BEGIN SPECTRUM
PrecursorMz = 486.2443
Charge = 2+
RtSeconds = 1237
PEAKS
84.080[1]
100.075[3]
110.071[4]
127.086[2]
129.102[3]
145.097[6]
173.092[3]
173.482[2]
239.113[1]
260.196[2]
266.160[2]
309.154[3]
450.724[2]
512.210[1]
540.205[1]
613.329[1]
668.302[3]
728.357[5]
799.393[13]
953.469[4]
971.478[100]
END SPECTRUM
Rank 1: ATADDTHKL
Certainty: confident
Other possibilities: n/a
PTMs: none
Formula: C40H66N12O16
Calculated monoisotopic mass: 970.4720 Da
Backbone bonds with an ion: 5 of 8
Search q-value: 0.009
Organism: Homo sapiens
Order not fixed by the main ion series: D5-H7, K8-L9
Peak annotations: 971.478 prec; 799.393 y7; 145.097 a2; 728.357 y6; 110.071 immonium H; 173.092 b2; 260.196 y2; 450.724 y8^2; 84.080 immonium K-17; 613.329 y5

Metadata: organism=Homo sapiens. Recorded for this sample: run type: fraction series; strain: SK-N-MC expressing HLA-A*02:01; material: cells; health: Ewing sarcoma; treatment: untreated; extract: HLA class I peptides (bb7.2 immunoprecipitation); fraction: 8. The samples were not digested with a protease. Mass spectrometer used: Orbitrap Fusion.